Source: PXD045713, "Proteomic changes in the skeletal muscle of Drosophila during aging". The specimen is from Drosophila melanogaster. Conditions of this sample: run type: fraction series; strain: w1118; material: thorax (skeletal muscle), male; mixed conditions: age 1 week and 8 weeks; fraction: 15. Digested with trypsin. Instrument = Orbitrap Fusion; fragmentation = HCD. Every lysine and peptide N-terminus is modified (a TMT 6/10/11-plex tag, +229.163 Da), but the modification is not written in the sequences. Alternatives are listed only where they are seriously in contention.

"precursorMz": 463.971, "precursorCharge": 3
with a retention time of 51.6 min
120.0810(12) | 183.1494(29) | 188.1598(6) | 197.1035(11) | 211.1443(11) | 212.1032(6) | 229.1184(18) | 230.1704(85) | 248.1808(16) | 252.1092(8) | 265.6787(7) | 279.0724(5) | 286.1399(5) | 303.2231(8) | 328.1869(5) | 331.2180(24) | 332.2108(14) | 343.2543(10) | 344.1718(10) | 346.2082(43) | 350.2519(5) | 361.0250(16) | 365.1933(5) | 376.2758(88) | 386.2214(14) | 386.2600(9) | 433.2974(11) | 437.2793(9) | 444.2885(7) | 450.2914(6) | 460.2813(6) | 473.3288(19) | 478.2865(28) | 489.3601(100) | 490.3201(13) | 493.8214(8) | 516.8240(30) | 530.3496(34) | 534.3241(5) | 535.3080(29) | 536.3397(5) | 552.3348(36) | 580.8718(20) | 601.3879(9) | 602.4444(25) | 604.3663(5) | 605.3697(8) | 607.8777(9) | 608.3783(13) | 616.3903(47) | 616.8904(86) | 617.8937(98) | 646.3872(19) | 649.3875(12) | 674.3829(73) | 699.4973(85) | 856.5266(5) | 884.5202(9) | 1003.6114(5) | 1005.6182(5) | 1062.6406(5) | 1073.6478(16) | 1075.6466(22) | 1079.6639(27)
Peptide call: TFGRPILK
Confidence: high
Elemental formula: C60[13C]8H114N14[15N]2O14
Bond coverage: 7 of 7
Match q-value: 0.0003
Precursor neutral mass: 1388.891 Da
Stretches of unproven order: none
Assigned peaks:
120.0810 → Imm-F
183.1494 → internal PI-CO
211.1443 → internal PI
230.1704 → whole tag
303.2231 → a1
331.2180 → b1
346.2082 → b4^2
350.2519 → y4^2
376.2758 → y1
386.2214 → b5-NH3^2
450.2914 → a2
478.2865 → b2
489.3601 → y2
530.3496 → y7^2
535.3080 → b3
602.4444 → y3
674.3829 → b4-NH3
699.4973 → y4
884.5202 → b6-NH3